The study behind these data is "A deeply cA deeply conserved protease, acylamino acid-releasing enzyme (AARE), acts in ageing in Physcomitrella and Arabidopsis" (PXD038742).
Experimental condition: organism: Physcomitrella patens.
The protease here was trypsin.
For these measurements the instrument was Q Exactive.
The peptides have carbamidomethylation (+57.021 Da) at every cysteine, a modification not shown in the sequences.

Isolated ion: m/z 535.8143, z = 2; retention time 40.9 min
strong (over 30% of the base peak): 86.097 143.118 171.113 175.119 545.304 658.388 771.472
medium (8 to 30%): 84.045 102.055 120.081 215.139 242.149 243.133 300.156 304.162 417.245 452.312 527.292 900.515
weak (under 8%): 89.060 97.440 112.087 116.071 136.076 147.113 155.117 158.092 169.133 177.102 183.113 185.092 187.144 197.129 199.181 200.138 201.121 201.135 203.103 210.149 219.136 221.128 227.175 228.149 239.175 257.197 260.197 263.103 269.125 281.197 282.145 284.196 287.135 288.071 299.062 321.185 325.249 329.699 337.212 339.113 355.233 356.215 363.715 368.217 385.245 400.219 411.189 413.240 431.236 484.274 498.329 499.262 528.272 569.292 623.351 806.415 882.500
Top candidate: GLELLQIER (prob. 99%)
Precursor error: +0.8 ppm; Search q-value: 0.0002; Protein: Helicase ATP-binding domain-containing protein (LOC112282469, A0A2K1KLE9); Protein positions: 319-327; Observed mass: 1069.614 Da
Peak labels:
84.05,Imm-E-H2O
86.10,Imm-L/I
102.06,Imm-E
112.09,Imm-R-NH3
143.12,a2
158.09,y1-NH3
171.11,b2
175.12,y1
199.18,internal LL-CO
215.14,internal LE-CO
227.18,internal LL
242.15,internal LQ
243.13,internal LE
282.15,b3-H2O
287.14,y2-NH3
300.16,b3
304.16,y2
321.19,y5-NH3++
329.70,y5++
355.23,internal LLQ
356.22,internal LEL
385.25,a4
400.22,y3-NH3
413.24,b4
417.25,y3
484.27,internal ELLQ
527.29,y4-H2O
528.27,y4-NH3
545.30,y4
658.39,y5
771.47,y6
882.50,y7-H2O
900.52,y7